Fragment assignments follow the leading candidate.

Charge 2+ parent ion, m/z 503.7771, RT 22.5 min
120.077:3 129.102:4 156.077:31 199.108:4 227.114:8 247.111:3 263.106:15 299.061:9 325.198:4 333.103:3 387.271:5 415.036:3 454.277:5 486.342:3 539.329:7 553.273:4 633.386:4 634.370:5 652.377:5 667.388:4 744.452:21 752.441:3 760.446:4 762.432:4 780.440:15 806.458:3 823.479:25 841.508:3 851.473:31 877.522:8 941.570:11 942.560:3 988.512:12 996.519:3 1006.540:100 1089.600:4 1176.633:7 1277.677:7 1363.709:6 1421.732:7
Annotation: 156.077 y1, 227.114 y2, 553.273 y5, 454.277 b4, 652.377 b6, 780.440 b7, 851.473 b8, 634.370 b6-H2O, 762.432 b7-H2O, 752.441 a7, 823.479 a8, 1006.540 p
Peptide: RPSLPTQAH
Conf.: very high, 99%
Calculated monoisotopic mass: 1005.5356 Da
Cleavages seen: 4 of 8
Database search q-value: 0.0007

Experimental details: Organism: Homo sapiens. Recorded for this sample: strain: C1R.B*07:02; material: B-lymphoblastoid cells; genotype: transfected with HLA-B*07:02; treatment: uninfected; extract: HLA class I peptides immunopurified with W6/32 antibody; fraction: pool 7. Enzyme field: none; sample not digested. Measured on Q Exactive.